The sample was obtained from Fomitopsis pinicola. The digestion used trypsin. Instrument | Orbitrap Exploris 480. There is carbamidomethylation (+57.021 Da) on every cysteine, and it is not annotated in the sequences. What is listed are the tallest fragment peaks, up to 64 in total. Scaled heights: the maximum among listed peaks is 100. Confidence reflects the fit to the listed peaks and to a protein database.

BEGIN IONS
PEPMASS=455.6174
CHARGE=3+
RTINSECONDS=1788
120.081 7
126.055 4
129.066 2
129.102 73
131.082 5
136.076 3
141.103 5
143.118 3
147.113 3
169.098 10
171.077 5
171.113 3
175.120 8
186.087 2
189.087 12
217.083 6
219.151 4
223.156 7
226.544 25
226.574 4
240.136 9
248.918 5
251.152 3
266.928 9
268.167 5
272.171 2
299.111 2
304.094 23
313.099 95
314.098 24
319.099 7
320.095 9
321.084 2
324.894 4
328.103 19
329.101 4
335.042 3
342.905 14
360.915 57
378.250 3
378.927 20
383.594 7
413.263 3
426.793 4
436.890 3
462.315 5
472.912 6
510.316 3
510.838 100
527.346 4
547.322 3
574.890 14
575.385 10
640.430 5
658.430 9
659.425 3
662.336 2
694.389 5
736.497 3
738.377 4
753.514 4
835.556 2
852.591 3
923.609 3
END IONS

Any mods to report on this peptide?
Negative.

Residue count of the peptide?
12 residues in total.

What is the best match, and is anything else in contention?
1. SEKPAVLIVRPR (99%)

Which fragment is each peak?
  175.12 y_1
  272.17 y_2
  527.35 y_4
  640.43 y_5
  753.51 y_6
  852.59 y_7
  426.79 y_7 2+
  923.61 y_8
  462.32 y_8 2+
  510.84 y_9 2+
  574.89 y_10 2+
  383.59 y_10 3+
  217.08 b_2
  510.32 y_4-NH3
  736.50 y_6-NH3
  835.56 y_7-NH3
  189.09 a_2
  268.17 internal PAV